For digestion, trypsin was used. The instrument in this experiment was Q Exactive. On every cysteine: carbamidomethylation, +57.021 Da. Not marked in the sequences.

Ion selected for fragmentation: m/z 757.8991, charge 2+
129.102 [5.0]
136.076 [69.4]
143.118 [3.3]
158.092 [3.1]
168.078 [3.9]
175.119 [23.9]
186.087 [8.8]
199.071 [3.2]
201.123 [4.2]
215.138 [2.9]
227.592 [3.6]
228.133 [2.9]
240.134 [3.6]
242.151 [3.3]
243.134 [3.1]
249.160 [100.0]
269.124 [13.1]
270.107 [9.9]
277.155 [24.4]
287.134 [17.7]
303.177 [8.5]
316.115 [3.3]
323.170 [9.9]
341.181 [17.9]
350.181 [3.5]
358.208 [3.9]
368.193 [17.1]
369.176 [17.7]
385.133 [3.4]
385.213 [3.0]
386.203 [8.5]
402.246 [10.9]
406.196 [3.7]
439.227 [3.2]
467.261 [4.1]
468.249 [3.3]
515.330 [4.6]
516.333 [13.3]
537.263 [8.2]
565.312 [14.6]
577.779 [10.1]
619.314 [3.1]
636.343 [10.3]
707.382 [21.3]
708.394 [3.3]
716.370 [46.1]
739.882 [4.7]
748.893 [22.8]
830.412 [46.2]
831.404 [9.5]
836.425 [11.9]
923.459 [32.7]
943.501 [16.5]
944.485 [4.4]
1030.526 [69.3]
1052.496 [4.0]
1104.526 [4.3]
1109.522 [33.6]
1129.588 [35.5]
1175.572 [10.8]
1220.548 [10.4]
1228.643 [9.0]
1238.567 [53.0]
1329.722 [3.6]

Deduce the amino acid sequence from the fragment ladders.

The precursor m/z of 757.8991 at charge 2+ translates to a neutral mass of 1513.784 Da.

y ladder (C-terminus first), start = water + proton (19.018):
y1 175.119: +156.101 = R
y2 303.177: +128.058 = Q
y ion 619.314: +316.137 = a gap that fits C(+57.02) + R (order open)
y ion 716.370: +97.056 = P
y ion 830.412: +114.042 = N
y ion 943.501: +113.089 = L/I
y ion 1030.526: +87.025 = S
y ion 1129.588: +99.062 = V
y ion 1329.722: +200.134 = a gap that fits L/I + S, or T + V (order open)
Subtract the last y ion from the whole peptide (MH+): 185.07 = a gap that fits A + N, or G + Q (order open)

b series read N-terminus first; origin at a proton (1.007):
b2 186.087: +185.080 = a gap that fits A + N, or G + Q (order open)
b3 287.134: +101.047 = T
b4 386.203: +99.069 = V

Partial sequence: [185.080 Da]TVVSLNP[316.137 Da]QR. Read L as L or I.

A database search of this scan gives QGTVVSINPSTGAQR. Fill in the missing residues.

185.080 Da is QG, whose residues add up to 185.080.
316.137 Da is STGA, whose residues add up to 316.138.
Peptide mass: 1513.785 Da (calculated).

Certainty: near certain, 99%
Fragment annotation: y10 = 1030.526, y8 = 830.412, y7 = 716.370, y11 = 1129.588, y1 = 175.119, parent-H2O^2 = 748.893, b4-NH3 = 369.176, b3 = 287.134, b4-H2O = 368.193, y9 = 943.501, b3-H2O = 269.124, b3-NH3 = 270.107, b2 = 186.087, y2 = 303.177, b4 = 386.203, internal TV = 201.123, b5-H2O = 467.261, b2-H2O = 168.078, a4 = 358.208, y13 = 1329.722, b5-NH3 = 468.249, y6 = 619.314, a2 = 158.092, internal IN = 228.133
Apparently also in the isolation window: YIEGESEAAYVQR (2+), giving b2 = 277.155, y3 = 402.246, b3 = 406.196, y4 = 565.312, y5 = 636.343, y6 = 707.382, y7 = 836.425, y8 = 923.459, y9 = 1052.496, y10 = 1109.522, y11 = 1238.567